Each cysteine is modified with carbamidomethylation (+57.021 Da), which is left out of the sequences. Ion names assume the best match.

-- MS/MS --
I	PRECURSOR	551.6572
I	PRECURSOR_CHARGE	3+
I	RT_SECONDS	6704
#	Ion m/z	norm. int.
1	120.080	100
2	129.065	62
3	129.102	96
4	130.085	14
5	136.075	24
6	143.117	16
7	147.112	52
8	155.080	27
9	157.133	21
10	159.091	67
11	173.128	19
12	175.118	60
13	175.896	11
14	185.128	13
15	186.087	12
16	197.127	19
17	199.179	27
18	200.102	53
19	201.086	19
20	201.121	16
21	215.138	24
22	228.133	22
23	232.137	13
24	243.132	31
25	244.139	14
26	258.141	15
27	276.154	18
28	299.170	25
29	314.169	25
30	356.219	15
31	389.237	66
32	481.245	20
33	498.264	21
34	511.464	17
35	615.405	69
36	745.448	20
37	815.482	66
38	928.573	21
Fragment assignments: b2 = 129.065 | y1-H2O = 129.102 | y1-NH3 = 130.085 | y1 = 147.112 | b3 = 200.102 | y2-H2O = 258.141 | y2 = 276.154 | internal ALN = 299.170 | internal IAE = 314.169 | internal ELL = 356.219 | y3 = 389.237 | b6 = 498.264 | y5 = 615.405 | y7 = 815.482 | y8 = 928.573
Peptide candidates:
1. GAALNAVQIAELLLEK [0.99]
PTMs: none
Calculated monoisotopic mass: 1651.9509 Da
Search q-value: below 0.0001
Protein: Semialdehyde dehydrogenase dimerisation domain-containing protein (PANT1444_LOCUS19412, A0A6T7TWS6)
Order not fixed by the main ion series: G1-A2, L4-A6, V7-Q8, A10-E11

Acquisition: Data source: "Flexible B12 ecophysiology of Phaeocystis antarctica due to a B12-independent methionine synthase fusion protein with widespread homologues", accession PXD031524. Derived from Phaeocystis antarctica. Enzyme: trypsin. Instrument of acquisition: Q Exactive.